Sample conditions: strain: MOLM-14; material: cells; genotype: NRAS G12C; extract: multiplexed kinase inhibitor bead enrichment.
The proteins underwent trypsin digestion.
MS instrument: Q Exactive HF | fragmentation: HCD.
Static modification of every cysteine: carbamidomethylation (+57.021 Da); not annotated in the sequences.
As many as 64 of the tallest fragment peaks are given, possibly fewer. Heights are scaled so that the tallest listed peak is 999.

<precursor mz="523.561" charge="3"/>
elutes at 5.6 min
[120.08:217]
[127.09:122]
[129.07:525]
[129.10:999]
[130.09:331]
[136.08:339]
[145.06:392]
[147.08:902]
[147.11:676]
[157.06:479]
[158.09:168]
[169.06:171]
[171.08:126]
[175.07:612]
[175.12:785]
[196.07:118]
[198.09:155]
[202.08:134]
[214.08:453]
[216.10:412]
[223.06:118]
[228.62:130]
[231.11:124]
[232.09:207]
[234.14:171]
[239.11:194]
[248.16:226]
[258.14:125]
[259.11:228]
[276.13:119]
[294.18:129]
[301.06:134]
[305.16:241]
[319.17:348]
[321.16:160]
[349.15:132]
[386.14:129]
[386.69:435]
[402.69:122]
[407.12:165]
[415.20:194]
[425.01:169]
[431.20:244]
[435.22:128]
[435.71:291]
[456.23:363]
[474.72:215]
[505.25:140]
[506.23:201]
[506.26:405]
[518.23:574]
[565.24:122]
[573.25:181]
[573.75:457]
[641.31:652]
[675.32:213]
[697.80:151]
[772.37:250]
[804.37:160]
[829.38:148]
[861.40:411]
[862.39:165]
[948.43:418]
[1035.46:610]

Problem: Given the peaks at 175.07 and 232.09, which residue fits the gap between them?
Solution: They sit 57.02 apart, and that matches glycine (G) (residue mass 57.02).

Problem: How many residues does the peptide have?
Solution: It has 16 residues.

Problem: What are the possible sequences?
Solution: SSGSSQSSGYGQHGSR [very strong]

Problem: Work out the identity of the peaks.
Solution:
Y immonium	136.08
int(SG)	145.06
a(2)	147.08
b(2)-H2O	157.06
y(1)-NH3	158.09
b(2)	175.07
y(1)	175.12
int(SQ-H2O)	198.09
b(3)-H2O	214.08
int(SQ)	216.10
y(4) 2+	228.62
b(3)	232.09
y(3)	319.17
y(6) 2+	321.16
int(YGQ)	349.15
y(7) 2+	402.69
y(8) 2+	431.20
y(4)	456.23
y(9) 2+	474.72
y(10) 2+	518.23
y(11)-H2O 2+	573.25
y(11)-NH3 2+	573.75
y(6)	641.31
y(14) 2+	697.80
y(7)	804.37
y(8)	861.40
y(9)	948.43
y(10)	1035.46

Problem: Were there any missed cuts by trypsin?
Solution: Missed cleavages: none.

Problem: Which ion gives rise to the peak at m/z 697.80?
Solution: m/z 697.80 is due to y(14) 2+, that is, the last 14 residues (GSSQSSGYGQHGSR), charge 2+.